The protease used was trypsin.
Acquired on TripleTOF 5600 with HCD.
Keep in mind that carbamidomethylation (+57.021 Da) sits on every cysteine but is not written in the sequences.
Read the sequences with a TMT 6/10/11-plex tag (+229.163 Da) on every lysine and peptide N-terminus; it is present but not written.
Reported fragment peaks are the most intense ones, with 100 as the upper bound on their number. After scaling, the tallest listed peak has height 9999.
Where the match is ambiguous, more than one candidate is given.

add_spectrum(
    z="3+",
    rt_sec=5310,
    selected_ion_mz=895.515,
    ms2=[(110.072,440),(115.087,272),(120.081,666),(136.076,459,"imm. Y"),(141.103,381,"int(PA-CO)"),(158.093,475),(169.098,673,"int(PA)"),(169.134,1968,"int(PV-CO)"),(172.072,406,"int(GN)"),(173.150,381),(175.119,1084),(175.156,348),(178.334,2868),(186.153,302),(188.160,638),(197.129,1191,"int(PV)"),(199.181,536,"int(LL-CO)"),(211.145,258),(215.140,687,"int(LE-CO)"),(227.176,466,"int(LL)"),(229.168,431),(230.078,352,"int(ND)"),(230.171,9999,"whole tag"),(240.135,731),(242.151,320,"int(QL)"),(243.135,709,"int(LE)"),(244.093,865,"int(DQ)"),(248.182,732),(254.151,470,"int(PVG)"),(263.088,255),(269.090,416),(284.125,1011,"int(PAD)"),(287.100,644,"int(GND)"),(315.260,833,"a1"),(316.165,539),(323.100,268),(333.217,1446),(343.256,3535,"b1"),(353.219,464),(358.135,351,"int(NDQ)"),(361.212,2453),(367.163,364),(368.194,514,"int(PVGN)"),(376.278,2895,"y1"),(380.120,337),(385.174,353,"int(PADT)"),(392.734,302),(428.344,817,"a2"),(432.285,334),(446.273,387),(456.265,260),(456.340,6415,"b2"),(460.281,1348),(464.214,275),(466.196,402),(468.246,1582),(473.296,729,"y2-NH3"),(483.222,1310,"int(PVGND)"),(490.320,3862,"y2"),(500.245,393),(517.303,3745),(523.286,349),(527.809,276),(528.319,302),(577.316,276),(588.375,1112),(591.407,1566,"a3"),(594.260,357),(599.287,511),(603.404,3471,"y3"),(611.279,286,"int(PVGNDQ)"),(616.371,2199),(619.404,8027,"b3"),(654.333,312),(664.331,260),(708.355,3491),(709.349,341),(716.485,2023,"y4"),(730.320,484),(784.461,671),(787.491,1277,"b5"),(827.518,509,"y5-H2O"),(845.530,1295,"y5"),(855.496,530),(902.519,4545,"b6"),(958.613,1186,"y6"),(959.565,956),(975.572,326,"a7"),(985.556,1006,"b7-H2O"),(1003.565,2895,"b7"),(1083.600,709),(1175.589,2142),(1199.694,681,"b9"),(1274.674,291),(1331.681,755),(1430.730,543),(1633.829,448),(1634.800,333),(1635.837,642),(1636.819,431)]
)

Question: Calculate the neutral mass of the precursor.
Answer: It comes to 2683.523 Da, via (m/z − 1.00728) × 3.

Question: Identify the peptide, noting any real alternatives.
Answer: LLYPADTPVGNDQLLEILNK [99%]

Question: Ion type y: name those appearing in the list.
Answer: y1, y2, y3, y4, y5 and y6.

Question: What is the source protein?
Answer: Periostin (POSTN, Q15063), residues 627 to 646.